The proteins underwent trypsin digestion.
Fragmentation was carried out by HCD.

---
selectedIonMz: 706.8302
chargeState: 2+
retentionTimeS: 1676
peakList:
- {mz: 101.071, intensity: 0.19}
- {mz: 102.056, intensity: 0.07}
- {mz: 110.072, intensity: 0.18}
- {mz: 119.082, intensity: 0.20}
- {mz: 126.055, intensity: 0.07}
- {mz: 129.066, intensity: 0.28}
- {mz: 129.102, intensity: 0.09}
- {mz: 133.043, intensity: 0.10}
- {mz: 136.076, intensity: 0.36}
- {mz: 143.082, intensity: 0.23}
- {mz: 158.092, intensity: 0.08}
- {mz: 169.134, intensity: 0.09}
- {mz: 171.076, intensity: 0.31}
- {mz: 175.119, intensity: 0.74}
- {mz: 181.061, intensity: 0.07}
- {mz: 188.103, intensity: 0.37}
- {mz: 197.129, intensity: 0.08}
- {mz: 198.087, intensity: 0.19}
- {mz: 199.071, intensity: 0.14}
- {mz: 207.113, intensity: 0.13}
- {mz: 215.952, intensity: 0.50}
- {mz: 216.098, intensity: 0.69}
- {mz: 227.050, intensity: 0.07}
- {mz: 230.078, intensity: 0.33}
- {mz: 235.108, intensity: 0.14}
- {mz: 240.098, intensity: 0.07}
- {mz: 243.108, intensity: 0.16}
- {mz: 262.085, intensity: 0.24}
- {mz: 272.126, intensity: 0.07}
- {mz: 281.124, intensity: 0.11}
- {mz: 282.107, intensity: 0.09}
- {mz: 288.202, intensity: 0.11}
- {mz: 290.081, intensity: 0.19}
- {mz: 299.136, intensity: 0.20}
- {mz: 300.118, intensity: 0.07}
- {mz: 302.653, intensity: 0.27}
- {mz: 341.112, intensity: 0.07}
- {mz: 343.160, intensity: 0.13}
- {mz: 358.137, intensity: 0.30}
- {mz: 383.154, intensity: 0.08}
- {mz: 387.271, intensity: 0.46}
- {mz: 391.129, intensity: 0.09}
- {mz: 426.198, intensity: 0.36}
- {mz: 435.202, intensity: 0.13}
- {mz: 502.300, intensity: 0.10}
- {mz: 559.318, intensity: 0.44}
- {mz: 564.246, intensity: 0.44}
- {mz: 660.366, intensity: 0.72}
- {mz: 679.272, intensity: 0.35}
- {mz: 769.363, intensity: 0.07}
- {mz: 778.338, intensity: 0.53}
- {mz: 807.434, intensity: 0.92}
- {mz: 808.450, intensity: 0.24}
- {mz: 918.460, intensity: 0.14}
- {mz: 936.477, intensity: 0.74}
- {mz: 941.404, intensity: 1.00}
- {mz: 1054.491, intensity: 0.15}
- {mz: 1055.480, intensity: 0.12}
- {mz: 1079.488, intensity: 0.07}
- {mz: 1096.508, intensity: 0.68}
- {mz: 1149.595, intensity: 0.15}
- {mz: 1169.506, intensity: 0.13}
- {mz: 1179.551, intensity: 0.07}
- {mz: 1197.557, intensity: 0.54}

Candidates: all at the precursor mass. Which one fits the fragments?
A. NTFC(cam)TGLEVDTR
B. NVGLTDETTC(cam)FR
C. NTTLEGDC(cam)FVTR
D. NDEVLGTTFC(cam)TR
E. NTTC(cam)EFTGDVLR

Answer E: NTTC(cam)EFTGDVLR. Matched b and y ion counts: 3 for A, 1 for B, 4 for C, 2 for D and 11 for E.

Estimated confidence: 99%
Marked peaks:
mz,ion
102.06,imm. E
133.04,imm. C(cam)
158.09,y1-NH3
175.12,y1
188.10,a2
198.09,b2-H2O
199.07,b2-NH3
216.10,b2
262.09,int(TC(cam))
272.13,int(GDV)
288.20,y2
290.08,int(C(cam)E)
299.14,b3-H2O
300.12,b3-NH3
387.27,y3
391.13,int(TC(cam)E)
502.30,y4
559.32,y5
660.37,y6
807.43,y7
918.46,y8-H2O
936.48,y8
1079.49,y9-NH3
1096.51,y9
1179.55,y10-H2O
1197.56,y10
Apparently also in the isolation window: GANDLYVDEMER [z=2] - b2 129.07, b3 243.11, b4 358.14, y3 435.20, y4 564.25, y5 679.27, y6 778.34, y7 941.40, y8 1054.49, y9 1169.51